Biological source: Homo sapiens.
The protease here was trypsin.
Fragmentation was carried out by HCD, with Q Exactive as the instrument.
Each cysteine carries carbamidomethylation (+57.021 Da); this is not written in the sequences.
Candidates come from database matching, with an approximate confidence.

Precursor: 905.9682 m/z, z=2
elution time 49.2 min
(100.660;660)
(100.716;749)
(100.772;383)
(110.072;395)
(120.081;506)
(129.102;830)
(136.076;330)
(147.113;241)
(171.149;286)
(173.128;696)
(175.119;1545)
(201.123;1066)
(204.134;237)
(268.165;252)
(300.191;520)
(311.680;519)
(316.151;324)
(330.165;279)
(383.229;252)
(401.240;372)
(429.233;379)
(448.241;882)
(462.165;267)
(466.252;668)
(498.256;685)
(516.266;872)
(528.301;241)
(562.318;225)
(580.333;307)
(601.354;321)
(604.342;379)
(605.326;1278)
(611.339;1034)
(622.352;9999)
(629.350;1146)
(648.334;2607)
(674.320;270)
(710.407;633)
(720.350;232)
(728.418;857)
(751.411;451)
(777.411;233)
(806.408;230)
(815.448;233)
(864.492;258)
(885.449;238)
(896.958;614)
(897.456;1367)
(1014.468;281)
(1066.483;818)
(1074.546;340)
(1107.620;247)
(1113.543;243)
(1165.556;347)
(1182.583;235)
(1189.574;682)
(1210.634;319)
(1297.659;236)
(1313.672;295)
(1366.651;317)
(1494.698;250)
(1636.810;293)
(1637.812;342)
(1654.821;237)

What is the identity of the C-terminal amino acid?
R (arginine).

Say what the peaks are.
175.119 is y1+ | 622.352 is y5+ | 1182.583 is y10+ | 648.334 is y11++ | 201.123 is b2+ | 300.191 is b3+ | 401.240 is b4+ | 516.266 is b5+ | 629.350 is b6+ | 728.418 is b7+ | 815.448 is b8+ | 1074.546 is b10+ | 1189.574 is b11+ | 1636.810 is b15+ | 605.326 is y5-NH3+ | 720.350 is y6-NH3+ | 1066.483 is y9-NH3+ | 1165.556 is y10-NH3+ | 1494.698 is y13-NH3+ | 383.229 is b4-H2O+ | 498.256 is b5-H2O+ | 611.339 is b6-H2O+ | 710.407 is b7-H2O+ | 173.128 is a2+ | 601.354 is a6+ | 896.958 is precursor-H2O++ | 897.456 is precursor-NH3++ | 316.151 is internal VTD | 330.165 is internal TDL | 429.233 is internal IVTD | 448.241 is internal PHGR | 462.165 is internal SQMD | 110.072 is immonium H | 1637.812 is b15+ M+1

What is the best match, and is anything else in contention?
SIVTDLVSQMDPHGRR (0.99)

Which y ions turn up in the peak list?
y1, y5, y10 and y11.

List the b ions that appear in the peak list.
b2, b3, b4, b5, b6, b7, b8, b10, b11 and b15.

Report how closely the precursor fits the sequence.
The expected m/z is 905.9651, making the error +3.5 ppm.